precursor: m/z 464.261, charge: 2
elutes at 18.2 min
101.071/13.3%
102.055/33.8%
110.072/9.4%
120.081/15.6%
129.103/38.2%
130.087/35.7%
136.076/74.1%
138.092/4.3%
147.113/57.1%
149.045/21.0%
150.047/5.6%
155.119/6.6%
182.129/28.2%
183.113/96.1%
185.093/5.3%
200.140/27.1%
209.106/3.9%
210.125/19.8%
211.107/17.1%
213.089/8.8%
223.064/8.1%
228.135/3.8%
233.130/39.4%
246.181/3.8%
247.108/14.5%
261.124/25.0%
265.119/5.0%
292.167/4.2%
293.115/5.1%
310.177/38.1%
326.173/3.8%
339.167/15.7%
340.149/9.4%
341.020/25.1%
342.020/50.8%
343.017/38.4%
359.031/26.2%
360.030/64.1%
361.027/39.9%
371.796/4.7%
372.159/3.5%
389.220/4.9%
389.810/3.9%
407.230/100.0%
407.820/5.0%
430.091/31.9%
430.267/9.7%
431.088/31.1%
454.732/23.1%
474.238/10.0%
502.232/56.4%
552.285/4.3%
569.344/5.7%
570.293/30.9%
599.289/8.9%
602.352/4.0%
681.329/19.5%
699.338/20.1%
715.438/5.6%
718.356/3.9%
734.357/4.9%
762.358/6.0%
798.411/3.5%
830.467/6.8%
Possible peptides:
- PDLATPVSK (favoured, 65%)
Precursor neutral mass: 926.507 Da
What each peak is:
101.071/13.3% = ?
102.055/33.8% = ?
110.072/9.4% = ?
120.081/15.6% = ?
129.103/38.2% = y(1)-H2O
130.087/35.7% = y(1)-NH3
136.076/74.1% = ?
138.092/4.3% = ?
147.113/57.1% = y(1)
149.045/21.0% = ?
150.047/5.6% = ?
155.119/6.6% = ?
182.129/28.2% = ?
183.113/96.1% = ?
185.093/5.3% = a(2)
200.140/27.1% = ?
209.106/3.9% = ?
210.125/19.8% = ?
211.107/17.1% = ?
213.089/8.8% = b(2)
223.064/8.1% = ?
228.135/3.8% = ?
233.130/39.4% = ?
246.181/3.8% = ?
247.108/14.5% = ?
261.124/25.0% = ?
265.119/5.0% = ?
292.167/4.2% = ?
293.115/5.1% = ?
310.177/38.1% = ?
326.173/3.8% = b(3)
339.167/15.7% = ?
340.149/9.4% = ?
341.020/25.1% = ?
342.020/50.8% = ?
343.017/38.4% = ?
359.031/26.2% = ?
360.030/64.1% = ?
361.027/39.9% = ?
371.796/4.7% = ?
372.159/3.5% = ?
389.220/4.9% = ?
389.810/3.9% = ?
407.230/100.0% = ?
407.820/5.0% = ?
430.091/31.9% = ?
430.267/9.7% = y(4)
431.088/31.1% = ?
454.732/23.1% = ?
474.238/10.0% = ?
502.232/56.4% = ?
552.285/4.3% = ?
569.344/5.7% = ?
570.293/30.9% = ?
599.289/8.9% = ?
602.352/4.0% = y(6)
681.329/19.5% = ?
699.338/20.1% = ?
715.438/5.6% = y(7)
718.356/3.9% = ?
734.357/4.9% = ?
762.358/6.0% = ?
798.411/3.5% = ?
830.467/6.8% = y(8)

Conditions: The sample was obtained from Saccharomyces cerevisiae. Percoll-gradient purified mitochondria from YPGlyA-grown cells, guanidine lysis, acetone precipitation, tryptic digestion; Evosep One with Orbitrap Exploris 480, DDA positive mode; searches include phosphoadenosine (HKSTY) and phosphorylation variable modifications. Recorded for this sample: material: mitochondria; genotype: wild type; method: Orbitrap Exploris 480, DDA positive mode. The digesting enzyme was trypsin. The experiment used HCD for fragmentation.